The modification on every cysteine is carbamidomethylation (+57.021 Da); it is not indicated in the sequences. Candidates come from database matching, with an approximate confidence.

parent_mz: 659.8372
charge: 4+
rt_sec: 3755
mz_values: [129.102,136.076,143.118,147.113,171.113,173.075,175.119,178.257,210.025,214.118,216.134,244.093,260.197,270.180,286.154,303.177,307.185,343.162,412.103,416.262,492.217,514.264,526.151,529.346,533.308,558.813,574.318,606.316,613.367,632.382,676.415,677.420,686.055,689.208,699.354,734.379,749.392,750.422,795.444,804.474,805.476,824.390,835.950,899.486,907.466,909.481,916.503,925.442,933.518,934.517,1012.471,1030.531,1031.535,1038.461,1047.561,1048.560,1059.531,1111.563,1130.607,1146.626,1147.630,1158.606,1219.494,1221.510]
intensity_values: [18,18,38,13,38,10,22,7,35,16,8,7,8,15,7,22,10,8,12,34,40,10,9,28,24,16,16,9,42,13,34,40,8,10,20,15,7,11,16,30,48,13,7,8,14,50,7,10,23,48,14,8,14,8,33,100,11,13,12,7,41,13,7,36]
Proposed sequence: REDIFYTSKVWCTSLHPELVR, high, 99%
Precursor error: -0.8 ppm
Explained intensity: 16%
Bonds covered: 10 of 20
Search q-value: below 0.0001
Residues the ladder does not order: R1-E2, D3-I4, F5-Y6, K9-V10, C12-L15, P17-V20
Labelled peaks: 136.076 (Imm-Y) | 175.119 (y1) | 286.154 (b2) | 307.185 (y5^2) | 514.264 (b4) | 606.316 (y10^2) | 613.367 (y5) | 699.354 (y11^2) | 750.422 (y6) | 824.390 (b6) | 925.442 (b7) | 933.518 (y8-NH3) | 1012.471 (b8)
Further peaks fit a co-eluting peptide: GIVNEQFLLQR (2+, m/z 658.87): 171.113 (b2) | 270.180 (b3) | 303.177 (y2) | 416.262 (y3) | 529.346 (y4) | 676.415 (y5) | 804.474 (y6) | 1047.561 (y8) | 1146.626 (y9)

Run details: The sample material stems from Mus musculus. The sample: material: kidney; time: adult; extract: 80S ribosome (monosome) proteins. Proteolytic enzyme: trypsin. Setup: Orbitrap Fusion Lumos, HCD.